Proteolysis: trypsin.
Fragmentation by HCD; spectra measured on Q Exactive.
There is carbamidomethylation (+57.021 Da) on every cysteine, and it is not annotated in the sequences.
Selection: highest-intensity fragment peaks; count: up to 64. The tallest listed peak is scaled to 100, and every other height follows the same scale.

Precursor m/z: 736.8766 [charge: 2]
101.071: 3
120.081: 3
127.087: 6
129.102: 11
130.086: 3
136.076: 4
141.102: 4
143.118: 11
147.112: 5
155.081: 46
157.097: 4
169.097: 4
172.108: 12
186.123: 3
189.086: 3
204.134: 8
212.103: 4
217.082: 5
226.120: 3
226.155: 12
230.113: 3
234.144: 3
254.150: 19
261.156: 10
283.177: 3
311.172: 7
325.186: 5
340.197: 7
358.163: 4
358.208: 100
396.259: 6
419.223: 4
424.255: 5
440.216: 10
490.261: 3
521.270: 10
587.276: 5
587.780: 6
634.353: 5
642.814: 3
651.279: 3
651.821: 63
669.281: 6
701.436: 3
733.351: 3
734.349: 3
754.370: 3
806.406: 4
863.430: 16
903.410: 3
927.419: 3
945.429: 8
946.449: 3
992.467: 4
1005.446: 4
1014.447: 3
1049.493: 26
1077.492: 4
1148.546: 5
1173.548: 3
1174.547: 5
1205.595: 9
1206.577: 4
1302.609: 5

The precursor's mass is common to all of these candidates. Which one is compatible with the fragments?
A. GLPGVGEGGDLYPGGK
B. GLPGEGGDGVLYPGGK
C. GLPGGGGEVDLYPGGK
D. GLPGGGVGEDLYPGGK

The answer is GLPGVGEGGDLYPGGK, option A. Matching the b and y ions to the spectrum gives 16 for A, 11 for B, 11 for C and 11 for D.

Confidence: near certain, 99%
Identified fragments: 127.087 = internal PG-CO, 129.102 = y1-H2O+, 130.086 = y1-NH3+, 136.076 = imm Y, 143.118 = a2+, 147.112 = y1+, 155.081 = internal PG, 157.097 = internal GV, 186.123 = y2-H2O+, 204.134 = y2+, 212.103 = internal PGG, 254.150 = internal PGV, 261.156 = y3+, 311.172 = internal PGVG, 325.186 = b4+, 340.197 = y4-H2O+, 358.208 = y4+, 396.259 = a5+, 424.255 = b5+, 440.216 = internal PGVGE, 521.270 = y5+, 634.353 = y6+, 642.814 = y14-H2O++, 651.821 = y14++, 806.406 = y8+, 863.430 = y9+, 992.467 = y10+, 1049.493 = y11+, 1148.546 = y12+, 1205.595 = y13+, 1302.609 = y14+